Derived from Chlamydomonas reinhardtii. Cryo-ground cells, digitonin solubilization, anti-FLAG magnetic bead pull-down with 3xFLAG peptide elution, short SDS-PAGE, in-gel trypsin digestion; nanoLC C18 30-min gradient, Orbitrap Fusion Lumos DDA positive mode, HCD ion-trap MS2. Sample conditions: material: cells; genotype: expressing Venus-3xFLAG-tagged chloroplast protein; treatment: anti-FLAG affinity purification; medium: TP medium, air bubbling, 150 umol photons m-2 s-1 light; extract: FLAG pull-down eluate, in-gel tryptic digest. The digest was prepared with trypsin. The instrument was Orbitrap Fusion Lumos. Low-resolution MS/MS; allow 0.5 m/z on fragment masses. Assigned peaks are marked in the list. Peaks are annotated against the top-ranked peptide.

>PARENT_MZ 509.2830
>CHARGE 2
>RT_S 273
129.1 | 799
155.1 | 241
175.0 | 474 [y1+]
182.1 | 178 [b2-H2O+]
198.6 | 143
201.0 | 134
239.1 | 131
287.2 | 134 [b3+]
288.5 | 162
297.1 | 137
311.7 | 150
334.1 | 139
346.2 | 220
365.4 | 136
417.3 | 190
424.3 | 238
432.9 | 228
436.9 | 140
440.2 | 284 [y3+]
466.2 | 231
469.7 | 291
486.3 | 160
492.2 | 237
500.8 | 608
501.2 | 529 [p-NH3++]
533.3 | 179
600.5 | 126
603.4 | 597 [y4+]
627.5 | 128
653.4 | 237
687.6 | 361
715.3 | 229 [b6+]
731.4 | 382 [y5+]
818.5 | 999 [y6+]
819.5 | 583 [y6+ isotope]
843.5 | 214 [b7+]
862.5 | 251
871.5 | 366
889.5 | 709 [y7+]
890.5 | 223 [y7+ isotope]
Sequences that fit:
1. KASQYHKR	very strong
PTMs: none
Elemental formula: C44H72N16O12
Monoisotopic mass: 1016.5516 Da
Matched intensity: 47%
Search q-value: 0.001
Protein: Small ribosomal subunit protein uS9c (rps9, O20029)
Position in protein: 184-191
Organism: Chlamydomonas reinhardtii
Neutral mass: 1016.551 Da
Residues the ladder does not order: none